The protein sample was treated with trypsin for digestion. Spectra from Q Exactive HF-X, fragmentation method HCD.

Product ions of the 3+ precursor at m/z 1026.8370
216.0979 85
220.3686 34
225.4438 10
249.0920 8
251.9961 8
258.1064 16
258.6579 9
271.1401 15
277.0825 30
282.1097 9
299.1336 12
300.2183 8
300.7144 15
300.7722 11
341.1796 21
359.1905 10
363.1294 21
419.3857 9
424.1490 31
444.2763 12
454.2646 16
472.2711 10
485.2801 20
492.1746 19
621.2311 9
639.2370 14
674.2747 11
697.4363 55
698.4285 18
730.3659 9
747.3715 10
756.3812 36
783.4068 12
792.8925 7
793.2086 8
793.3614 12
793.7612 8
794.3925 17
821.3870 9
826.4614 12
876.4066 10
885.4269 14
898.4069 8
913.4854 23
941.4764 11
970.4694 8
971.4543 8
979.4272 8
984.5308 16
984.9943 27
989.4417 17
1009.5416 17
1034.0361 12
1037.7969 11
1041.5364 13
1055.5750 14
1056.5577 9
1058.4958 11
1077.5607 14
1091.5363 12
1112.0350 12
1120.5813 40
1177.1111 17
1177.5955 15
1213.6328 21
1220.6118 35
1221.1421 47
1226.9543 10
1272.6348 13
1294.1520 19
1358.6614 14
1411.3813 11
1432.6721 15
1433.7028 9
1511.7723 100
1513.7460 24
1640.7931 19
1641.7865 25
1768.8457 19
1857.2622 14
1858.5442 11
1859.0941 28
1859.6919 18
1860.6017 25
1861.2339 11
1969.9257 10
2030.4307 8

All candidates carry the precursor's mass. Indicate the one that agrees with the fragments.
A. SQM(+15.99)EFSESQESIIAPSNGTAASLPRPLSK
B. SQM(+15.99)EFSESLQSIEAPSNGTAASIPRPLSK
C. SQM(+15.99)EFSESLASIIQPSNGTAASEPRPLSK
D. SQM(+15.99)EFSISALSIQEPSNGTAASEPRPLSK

Answer: D
Matched fragment ions of the b and y series: 8 for A, 8 for B, 13 for C and 18 for D.

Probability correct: 99%
Peak assignments:
1511.7723  y15
216.0979  b2
697.4363  y6
1120.5813  y22++
756.3812  y15++
1220.6118  y24++
424.1490  int M(+15.99)EF
984.9943  y19++
1641.7865  y16 isotope
913.4854  y8
363.1294  b3
1213.6328  y12
492.1746  b4
1640.7931  y16
1768.8457  y17
1294.1520  y25++
1177.1111  y23++
984.5308  y9
639.2370  b5
1055.5750  y10
1358.6614  y26++
1041.5364  y20++
299.1336  b3-CH4SO
1112.0350  y22-NH3++
444.2763  y4
826.4614  y7
941.4764  y18++
359.1905  int SISA
876.4066  y17-NH3++
747.3715  y15-H2O++
621.2311  b5-H2O
979.4272  b9-H2O